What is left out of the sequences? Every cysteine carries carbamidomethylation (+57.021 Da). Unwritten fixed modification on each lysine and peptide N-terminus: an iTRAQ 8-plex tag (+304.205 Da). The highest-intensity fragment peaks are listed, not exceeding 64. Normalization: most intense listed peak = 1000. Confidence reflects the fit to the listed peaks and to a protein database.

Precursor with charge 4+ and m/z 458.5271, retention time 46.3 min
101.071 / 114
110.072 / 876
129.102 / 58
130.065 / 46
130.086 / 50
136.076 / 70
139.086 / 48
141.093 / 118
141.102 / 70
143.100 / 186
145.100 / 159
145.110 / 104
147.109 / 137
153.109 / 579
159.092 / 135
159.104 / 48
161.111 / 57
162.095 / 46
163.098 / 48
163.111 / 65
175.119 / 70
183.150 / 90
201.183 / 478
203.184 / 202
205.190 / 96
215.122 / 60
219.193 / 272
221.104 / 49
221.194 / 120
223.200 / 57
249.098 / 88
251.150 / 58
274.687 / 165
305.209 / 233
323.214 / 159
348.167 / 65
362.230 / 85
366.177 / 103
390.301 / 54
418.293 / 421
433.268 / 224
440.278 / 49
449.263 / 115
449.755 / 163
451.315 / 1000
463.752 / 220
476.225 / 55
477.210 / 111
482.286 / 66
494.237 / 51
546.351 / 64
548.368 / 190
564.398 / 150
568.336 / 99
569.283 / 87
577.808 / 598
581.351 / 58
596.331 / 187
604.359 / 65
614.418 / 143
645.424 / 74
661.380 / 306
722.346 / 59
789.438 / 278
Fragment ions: 451.32: y1, 564.40: y2, 433.27: b1, 546.35: b2, 661.38: b3, 789.44: b4, 463.75: b5(2+), 577.81: b7(2+), 366.18: internal HLD, 494.24: internal LDQH, 101.07: Q immonium, 110.07: H immonium, 305.21: cleaved tag
Match: QLDQHLDLLK
Estimated probability: 0.99
Chemical formula: C68[13C]14H139N21[15N]2O23 | Calculated mass: 1830.0825 Da | Share of listed intensity explained: 41% | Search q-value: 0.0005 | Taxon: Homo sapiens | Stretches of unproven order: L6-D7

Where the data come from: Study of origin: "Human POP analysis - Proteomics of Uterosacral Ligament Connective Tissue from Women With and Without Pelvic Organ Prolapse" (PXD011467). The sample is from Homo sapiens. Sample details: material: uterosacral ligament connective tissue. enzyme=trypsin. Spectra were acquired on Q Exactive.